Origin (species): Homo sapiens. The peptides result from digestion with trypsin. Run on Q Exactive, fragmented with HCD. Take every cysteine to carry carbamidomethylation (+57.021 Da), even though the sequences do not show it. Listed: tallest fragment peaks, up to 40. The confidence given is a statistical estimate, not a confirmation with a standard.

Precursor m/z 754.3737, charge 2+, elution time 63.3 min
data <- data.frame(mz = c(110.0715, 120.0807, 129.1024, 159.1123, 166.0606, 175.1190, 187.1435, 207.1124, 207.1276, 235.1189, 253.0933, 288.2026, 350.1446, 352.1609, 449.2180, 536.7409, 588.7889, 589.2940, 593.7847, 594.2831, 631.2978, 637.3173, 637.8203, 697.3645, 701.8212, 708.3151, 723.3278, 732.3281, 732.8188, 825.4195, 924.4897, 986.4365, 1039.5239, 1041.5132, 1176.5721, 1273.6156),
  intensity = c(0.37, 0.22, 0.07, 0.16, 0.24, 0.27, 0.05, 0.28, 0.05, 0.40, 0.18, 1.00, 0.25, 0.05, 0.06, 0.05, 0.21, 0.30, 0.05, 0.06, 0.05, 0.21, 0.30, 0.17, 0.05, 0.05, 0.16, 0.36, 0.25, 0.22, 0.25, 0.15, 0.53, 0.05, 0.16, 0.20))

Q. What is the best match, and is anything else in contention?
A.
- SFPHDVQFFDLR, 0.99

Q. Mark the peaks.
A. 288.20 = y2; 1039.52 = y8; 235.12 = internal-PH; 110.07 = H immonium; 637.82 = y10++ isotope; 589.29 = y9++ isotope; 207.11 = a2; 175.12 = y1; 924.49 = y7; 350.14 = internal-PHD; 120.08 = F immonium; 825.42 = y6; 637.32 = y10++; 588.79 = y9++; 1273.62 = y10; 253.09 = internal-HD; 697.36 = y5; 1176.57 = y9; 352.16 = internal-HDV

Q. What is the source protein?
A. Chaperone Ric-8A (RIC8A, Q9NPQ8), residues 155 to 166.

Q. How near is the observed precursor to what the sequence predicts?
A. We calculate m/z 754.3701, so the error is +4.8 ppm.

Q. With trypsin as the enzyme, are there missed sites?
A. No site was missed.

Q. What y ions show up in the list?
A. y1, y2, y5, y6, y7, y8, y9 and y10.